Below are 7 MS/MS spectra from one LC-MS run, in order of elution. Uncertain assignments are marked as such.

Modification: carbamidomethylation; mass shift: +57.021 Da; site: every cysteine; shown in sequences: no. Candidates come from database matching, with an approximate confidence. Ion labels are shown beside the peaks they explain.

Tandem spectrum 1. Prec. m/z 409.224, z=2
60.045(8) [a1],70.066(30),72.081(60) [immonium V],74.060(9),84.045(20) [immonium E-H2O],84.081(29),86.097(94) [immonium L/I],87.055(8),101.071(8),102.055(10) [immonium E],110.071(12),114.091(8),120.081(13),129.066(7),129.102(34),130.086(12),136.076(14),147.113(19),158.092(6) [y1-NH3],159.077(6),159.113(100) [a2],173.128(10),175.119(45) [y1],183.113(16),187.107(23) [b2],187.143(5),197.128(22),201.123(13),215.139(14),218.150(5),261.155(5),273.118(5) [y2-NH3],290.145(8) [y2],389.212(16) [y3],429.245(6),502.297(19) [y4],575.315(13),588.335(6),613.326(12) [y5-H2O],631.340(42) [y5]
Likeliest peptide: SVEIVDR
Match confidence: very likely, 95%
Chemical formula: C34H60N10O13; Backbone bonds with an ion: 5 of 6; Residues the ladder does not order: S1-V2

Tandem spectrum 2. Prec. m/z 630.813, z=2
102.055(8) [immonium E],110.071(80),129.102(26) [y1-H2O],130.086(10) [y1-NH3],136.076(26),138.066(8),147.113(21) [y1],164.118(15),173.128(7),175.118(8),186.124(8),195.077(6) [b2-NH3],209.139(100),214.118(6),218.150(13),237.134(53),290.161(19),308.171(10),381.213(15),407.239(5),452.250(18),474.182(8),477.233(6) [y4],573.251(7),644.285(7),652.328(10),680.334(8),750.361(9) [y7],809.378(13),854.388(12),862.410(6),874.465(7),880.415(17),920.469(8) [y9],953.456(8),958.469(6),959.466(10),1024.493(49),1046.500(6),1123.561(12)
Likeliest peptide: NPEGLSSVTNDK
Match confidence: likely, 75%

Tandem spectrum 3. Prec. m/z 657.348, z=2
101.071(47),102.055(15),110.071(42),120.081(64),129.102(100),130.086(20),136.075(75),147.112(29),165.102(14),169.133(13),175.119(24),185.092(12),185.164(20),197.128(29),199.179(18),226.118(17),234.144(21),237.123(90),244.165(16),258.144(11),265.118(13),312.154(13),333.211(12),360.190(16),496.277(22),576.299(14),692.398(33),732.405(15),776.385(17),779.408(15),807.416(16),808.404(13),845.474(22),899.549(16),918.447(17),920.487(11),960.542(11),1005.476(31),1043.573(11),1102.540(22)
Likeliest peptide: unknown

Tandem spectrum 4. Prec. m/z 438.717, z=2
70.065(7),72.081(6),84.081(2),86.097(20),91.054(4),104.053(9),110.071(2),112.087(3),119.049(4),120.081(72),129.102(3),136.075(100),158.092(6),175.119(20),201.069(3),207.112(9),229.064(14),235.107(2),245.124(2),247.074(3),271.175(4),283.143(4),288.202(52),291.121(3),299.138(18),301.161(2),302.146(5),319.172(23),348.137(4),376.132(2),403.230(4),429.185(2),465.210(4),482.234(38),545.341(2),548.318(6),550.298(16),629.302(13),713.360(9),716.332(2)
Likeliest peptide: unknown

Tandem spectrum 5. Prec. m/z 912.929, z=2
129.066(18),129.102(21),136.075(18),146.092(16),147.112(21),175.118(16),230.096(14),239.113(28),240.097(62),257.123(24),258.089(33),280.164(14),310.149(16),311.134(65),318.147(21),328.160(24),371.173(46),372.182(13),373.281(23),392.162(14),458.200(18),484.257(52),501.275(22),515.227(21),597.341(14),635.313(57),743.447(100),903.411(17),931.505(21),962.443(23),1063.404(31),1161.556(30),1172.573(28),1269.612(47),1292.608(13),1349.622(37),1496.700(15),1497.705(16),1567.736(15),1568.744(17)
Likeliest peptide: none found

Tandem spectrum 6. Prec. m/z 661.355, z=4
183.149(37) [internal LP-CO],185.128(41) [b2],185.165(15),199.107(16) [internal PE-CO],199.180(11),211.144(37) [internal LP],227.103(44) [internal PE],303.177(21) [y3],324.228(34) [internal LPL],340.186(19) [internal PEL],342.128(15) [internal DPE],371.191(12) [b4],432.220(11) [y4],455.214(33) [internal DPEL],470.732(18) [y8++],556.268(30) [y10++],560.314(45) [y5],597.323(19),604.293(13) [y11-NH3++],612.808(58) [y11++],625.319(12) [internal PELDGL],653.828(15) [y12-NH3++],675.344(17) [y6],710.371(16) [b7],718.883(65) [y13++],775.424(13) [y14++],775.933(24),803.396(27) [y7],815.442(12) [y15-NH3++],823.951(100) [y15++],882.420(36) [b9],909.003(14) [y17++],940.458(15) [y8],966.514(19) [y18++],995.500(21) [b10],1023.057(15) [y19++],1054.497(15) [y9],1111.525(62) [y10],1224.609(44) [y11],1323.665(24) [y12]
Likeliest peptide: ALADPELDGLPLLVLGNHQDKEGAR with an M+1 precursor
Match confidence: very likely, 90%
Chemical formula: C115H189N33O38; Backbone bonds with an ion: 19 of 24; Residues the ladder does not order: A1-L2, A3-D4, P5-E6, G23-R25

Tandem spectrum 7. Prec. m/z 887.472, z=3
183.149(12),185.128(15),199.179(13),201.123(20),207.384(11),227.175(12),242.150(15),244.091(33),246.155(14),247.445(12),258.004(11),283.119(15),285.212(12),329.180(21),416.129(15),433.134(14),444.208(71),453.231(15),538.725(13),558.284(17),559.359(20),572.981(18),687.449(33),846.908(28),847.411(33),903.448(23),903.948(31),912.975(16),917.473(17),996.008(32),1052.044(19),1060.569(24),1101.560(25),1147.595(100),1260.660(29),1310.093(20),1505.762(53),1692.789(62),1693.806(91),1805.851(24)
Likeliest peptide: unidentified
A peptide near this m/z would explain some peaks: SLQDIIAILGMDELSEEDKLTVAR (3+), giving b2 (201.123); y2 (246.155); b3 (329.180); b4 (444.208); y5 (559.359); y6 (687.449); y9 (1060.569); y10 (1147.595)

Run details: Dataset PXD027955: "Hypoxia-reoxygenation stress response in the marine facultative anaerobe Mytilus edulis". Sample from Mytilus edulis. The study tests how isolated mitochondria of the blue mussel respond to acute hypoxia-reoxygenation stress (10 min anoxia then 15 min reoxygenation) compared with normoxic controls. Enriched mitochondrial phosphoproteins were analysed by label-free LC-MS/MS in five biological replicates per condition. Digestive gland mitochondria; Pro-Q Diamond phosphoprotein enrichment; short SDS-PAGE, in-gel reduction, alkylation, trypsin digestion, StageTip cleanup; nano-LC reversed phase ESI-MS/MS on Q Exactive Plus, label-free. The sample: material: digestive gland mitochondria; extract: phosphoprotein enrichment; treatment: hypoxia-reoxygenation (10 min anoxia, 15 min reoxygenation). Proteolysis: trypsin.